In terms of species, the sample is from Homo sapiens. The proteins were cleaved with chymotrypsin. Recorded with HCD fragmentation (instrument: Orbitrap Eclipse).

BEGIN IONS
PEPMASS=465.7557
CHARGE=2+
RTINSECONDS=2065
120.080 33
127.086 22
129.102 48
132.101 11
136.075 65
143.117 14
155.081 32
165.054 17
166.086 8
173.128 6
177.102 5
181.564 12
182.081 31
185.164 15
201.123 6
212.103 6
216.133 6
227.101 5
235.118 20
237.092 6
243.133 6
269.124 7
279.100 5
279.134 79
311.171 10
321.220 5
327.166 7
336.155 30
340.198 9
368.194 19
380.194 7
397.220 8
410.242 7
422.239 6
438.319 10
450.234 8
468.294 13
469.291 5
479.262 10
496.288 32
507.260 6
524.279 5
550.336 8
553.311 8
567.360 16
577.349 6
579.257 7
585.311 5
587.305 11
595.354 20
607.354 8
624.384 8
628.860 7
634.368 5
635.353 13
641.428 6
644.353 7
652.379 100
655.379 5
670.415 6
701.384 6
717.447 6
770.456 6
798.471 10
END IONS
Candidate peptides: {"KGPNVVGPY": "secure"}
PTMs: none; Mass error: -0.2 ppm; Share of listed intensity explained: 58%; Cleavages seen: 5 of 8; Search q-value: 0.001; Protein: NADH-ubiquinone oxidoreductase chain 1 (MT-ND1, P03886); Protein positions: 35-43; Species: Homo sapiens; Precursor neutral mass: 929.497 Da; Order not fixed by the main ion series: K1-N4
Marked peaks:
| m/z | ion |
|---|---|
| 652.379 | b7 |
| 279.134 | y2 |
| 136.075 | immonium Y |
| 155.081 | internal-GP |
| 496.288 | b5 |
| 182.081 | y1 |
| 336.155 | y3 |
| 127.086 | internal-GP-CO |
| 595.354 | b6 |
| 368.194 | internal-GPNV |
| 567.360 | a6 |
| 468.294 | a5 |
| 635.353 | b7-NH3 |
| 479.262 | b5-NH3 |
| 311.171 | internal-PNV |
| 397.220 | b4 |
| 624.384 | a7 |
| 269.124 | internal-GPN |
| 380.194 | b4-NH3 |
| 410.242 | internal-PNVV |
| 212.103 | internal-PN |
| 577.349 | b6-H2O |
| 634.368 | b7-H2O |